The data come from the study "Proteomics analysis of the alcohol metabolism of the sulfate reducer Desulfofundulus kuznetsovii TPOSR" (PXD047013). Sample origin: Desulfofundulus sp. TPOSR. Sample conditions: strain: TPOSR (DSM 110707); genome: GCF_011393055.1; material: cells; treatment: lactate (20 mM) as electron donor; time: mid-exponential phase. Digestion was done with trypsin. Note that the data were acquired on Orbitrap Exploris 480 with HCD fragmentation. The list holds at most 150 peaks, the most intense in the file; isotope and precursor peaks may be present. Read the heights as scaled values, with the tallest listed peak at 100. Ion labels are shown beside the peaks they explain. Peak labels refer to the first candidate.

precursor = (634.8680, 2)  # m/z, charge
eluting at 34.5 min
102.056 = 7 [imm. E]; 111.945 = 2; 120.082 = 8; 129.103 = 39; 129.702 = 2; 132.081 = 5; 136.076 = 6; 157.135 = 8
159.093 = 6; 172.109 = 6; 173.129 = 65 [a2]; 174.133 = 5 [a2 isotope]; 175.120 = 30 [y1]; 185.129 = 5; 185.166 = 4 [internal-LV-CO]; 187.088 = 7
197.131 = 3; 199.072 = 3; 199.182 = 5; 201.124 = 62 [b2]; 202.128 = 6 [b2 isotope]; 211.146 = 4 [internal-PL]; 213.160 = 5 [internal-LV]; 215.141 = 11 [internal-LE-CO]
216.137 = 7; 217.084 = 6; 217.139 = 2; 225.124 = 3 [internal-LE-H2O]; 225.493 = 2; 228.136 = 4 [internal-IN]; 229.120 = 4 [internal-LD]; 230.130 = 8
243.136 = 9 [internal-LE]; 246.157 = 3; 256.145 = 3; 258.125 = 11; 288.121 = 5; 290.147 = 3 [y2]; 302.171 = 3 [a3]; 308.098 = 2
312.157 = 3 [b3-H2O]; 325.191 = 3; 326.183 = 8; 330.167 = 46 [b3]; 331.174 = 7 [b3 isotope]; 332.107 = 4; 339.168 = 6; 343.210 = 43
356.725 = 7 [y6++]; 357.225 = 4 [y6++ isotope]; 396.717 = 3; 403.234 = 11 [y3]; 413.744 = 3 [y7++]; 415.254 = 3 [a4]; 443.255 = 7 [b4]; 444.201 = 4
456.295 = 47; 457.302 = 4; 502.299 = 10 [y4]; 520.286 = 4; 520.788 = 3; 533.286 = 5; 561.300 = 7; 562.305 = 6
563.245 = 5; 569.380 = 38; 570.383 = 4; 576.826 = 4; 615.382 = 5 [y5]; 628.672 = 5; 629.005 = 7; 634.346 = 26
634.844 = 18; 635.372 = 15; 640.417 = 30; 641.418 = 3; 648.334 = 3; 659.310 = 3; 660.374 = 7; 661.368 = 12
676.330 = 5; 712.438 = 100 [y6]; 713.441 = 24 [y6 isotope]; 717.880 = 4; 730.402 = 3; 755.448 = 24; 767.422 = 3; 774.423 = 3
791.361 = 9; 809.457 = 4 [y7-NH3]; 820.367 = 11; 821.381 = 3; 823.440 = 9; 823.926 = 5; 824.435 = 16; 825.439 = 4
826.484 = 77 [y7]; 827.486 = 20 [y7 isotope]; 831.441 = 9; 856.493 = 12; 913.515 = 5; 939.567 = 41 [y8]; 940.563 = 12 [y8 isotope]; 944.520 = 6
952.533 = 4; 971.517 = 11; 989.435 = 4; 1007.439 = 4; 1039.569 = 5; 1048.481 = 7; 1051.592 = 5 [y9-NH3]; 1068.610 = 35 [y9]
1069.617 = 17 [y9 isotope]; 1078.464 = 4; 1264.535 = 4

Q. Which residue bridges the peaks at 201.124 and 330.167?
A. The gap amounts to 129.043; the matching residue is glutamate (E) at residue mass 129.043.

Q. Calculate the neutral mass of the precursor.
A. Computed: 1267.721 Da. Method: (m/z − 1.00728) × 2.

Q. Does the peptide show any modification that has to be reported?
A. No reportable modification.

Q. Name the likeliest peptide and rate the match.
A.
#1 SLEINPLVLDR | confident
Probably mixed in: AWKFGDDIDTDAIIPAR (3+, m/z 635.33): 246.16 is y2; 258.13 is b2; 343.21 is y3; 456.30 is y4; 533.29 is b4; 569.38 is y5; 640.42 is y6; 755.45 is y7; 820.37 is b7; 856.49 is y8; 971.52 is y9; 1048.48 is b9